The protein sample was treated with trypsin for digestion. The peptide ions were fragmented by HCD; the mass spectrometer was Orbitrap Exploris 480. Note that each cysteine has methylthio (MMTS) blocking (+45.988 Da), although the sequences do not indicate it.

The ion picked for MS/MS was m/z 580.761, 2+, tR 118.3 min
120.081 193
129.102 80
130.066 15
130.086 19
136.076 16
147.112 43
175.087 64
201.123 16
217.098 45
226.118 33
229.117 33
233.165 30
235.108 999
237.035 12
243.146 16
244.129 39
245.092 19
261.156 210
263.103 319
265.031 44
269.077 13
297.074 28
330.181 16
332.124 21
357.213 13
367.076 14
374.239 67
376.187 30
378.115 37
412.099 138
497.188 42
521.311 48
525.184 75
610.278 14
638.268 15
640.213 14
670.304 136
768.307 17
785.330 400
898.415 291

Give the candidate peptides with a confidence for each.
DFIDCFLNK (near certain)

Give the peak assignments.
imm F 120.081, y1-18 129.102, y1-17 130.086, y1 147.112, internal ID-28 201.123, internal ID 229.117, a2 235.108, internal DC-28 237.035, y2-18 243.146, y2-17 244.129, b2-18 245.092, y2 261.156, b2 263.103, internal DC 265.031, internal CF-28 269.077, internal CF 297.074, y3-17 357.213, y3 374.239, b3 376.187, internal IDC 378.115, internal DCF 412.099, y4 521.311, internal FIDC 525.184, b5 640.213, y5 670.304, y6-17 768.307, y6 785.330, y7 898.415